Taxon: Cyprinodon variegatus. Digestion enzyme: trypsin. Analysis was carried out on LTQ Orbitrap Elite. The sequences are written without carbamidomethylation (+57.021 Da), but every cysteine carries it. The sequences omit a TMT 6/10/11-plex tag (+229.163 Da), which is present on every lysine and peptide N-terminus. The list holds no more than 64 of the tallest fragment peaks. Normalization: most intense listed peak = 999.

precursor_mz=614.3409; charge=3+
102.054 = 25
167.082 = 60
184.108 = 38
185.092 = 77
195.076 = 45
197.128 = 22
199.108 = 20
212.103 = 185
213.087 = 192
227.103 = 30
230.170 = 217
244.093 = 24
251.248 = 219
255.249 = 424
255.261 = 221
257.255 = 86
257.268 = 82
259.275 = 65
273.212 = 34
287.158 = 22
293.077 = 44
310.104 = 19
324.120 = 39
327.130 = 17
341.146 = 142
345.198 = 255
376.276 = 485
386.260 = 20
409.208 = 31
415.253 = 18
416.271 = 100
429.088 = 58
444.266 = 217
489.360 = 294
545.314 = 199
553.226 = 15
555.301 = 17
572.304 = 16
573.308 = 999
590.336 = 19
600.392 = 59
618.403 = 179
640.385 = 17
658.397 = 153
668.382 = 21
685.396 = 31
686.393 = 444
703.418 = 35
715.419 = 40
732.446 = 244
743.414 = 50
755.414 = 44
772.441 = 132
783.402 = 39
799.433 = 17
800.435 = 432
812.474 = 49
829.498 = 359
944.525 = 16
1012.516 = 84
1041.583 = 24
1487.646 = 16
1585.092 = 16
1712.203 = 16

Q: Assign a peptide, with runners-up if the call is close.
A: DVELNPDPNEIK
P(correct): 99%

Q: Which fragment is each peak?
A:
- 102.054: imm. E
- 184.108: internal NP-CO
- 185.092: internal PD-CO
- 212.103: internal NP
- 213.087: internal PD
- 230.170: tag ion
- 244.093: internal NE
- 327.130: internal NPD
- 341.146: internal PNE
- 345.198: b1
- 376.276: y1
- 415.253: y5++
- 416.271: a2
- 444.266: b2
- 489.360: y2
- 545.314: a3
- 553.226: internal PDPNE
- 555.301: b3-H2O
- 573.308: b3
- 600.392: y3-H2O
- 618.403: y3
- 658.397: a4
- 668.382: b4-H2O
- 686.393: b4
- 715.419: y4-NH3
- 732.446: y4
- 772.441: a5
- 783.402: b5-NH3
- 800.435: b5
- 812.474: y5-NH3
- 829.498: y5
- 944.525: y6
- 1012.516: b7
- 1041.583: y7

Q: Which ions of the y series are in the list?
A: y1, y2, y3, y4, y5, y6 and y7.

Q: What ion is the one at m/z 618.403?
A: The ion y3 accounts for m/z 618.403: the last 3 residues (EIK), charge 1+.

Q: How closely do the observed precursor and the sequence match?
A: The mass error is +1.3 ppm, as the calculated m/z is 614.3401.